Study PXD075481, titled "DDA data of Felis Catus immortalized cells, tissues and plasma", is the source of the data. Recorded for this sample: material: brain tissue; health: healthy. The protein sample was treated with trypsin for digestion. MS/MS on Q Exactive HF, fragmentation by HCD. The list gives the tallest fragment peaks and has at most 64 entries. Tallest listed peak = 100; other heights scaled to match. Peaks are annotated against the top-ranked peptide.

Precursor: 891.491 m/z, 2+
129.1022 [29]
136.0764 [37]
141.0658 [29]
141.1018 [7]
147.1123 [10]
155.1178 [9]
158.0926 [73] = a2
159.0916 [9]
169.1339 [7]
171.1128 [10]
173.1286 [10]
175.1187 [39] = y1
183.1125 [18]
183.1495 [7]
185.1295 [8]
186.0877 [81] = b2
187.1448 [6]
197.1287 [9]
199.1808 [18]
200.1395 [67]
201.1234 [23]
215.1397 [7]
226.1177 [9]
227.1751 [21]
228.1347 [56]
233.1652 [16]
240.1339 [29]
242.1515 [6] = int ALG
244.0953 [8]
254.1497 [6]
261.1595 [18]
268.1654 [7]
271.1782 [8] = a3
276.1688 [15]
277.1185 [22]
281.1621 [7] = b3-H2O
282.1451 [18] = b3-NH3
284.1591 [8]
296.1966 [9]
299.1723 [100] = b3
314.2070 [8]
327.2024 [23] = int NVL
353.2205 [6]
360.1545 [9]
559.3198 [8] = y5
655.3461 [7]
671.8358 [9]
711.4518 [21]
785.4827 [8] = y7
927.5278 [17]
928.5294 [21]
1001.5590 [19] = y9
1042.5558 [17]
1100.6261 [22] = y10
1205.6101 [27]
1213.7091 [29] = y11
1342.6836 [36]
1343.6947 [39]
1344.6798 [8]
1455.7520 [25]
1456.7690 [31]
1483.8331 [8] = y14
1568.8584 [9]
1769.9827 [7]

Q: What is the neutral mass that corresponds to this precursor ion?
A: M = (m/z − 1.00728) × 2 = 1780.967 Da.

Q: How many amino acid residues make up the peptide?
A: A total of 17 residues.

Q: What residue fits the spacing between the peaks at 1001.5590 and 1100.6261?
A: The observed gap, 99.0671, agrees with the residue mass of valine (V), 99.0684.

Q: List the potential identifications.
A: NALGNVLVSELLEALAR
Confidence: 0.90
Runners-up: none close
Apparently also in the isolation window: NAILFETISLIIHYDSEPNLLVR, 3+, precursor 890.83. Ions: y6 711.45, y8 927.53, y9 1042.56, y10 1205.61, y12 1455.75